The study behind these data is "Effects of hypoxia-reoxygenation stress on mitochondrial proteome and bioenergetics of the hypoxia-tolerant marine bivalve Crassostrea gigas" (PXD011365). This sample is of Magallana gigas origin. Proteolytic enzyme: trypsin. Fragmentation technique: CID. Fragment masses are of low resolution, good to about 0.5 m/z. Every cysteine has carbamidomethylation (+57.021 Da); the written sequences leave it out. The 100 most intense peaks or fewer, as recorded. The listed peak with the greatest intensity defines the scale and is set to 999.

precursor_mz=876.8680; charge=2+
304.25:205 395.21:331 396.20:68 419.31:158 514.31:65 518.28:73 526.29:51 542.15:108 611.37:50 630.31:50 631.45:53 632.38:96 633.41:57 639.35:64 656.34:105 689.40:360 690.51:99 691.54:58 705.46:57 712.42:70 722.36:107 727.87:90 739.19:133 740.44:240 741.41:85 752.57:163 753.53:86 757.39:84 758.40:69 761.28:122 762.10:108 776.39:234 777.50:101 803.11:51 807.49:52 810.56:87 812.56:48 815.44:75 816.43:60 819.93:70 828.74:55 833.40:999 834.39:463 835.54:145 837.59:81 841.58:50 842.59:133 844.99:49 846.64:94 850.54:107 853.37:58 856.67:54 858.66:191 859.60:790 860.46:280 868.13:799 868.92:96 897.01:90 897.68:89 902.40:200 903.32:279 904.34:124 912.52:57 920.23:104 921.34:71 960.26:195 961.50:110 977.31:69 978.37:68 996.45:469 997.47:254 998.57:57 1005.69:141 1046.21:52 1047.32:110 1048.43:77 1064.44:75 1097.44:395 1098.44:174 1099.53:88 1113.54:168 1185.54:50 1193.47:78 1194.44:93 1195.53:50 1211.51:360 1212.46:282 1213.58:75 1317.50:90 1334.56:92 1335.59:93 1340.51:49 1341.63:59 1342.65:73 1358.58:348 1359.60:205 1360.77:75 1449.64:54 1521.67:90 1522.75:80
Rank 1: CAYFNTYGSGNVDER (very high)
Bond coverage: 12 of 14; Observed mass: 1751.721 Da
Annotated peaks: y2 (304.25); y3 (419.31); y4 (518.28); y5 (632.38); y6 (689.40); y7 (776.39); y8 (833.40); y9 (996.45); y10 (1097.44); y11 (1211.51); y12 (1358.58); y13 (1521.67); y13++ (761.28); b3 (395.21); b4 (542.15); b5 (656.34); b6 (757.39); b8 (977.31); b9 (1064.44); b12 (1334.56); b13 (1449.64); y8-H2O (815.44); y11-H2O (1193.47); y12-NH3 (1341.63); b5-NH3 (639.35); b6-NH3 (740.44); b7-H2O (902.40); b7-NH3 (903.32); b9-NH3 (1047.32); b12-NH3 (1317.50); a4 (514.31); precursor-H2O++ (868.13); b3 M+1 (396.20); y6 M+1 (690.51); b6-NH3 M+1 (741.41); y7 M+1 (777.50); y8 M+1 (834.39); b7-NH3 M+1 (904.34); y9 M+1 (997.47); b9-NH3 M+1 (1048.43); y10 M+1 (1098.44); y11 M+1 (1212.46); b12 M+1 (1335.59); y12 M+1 (1359.60); y13 M+1 (1522.75)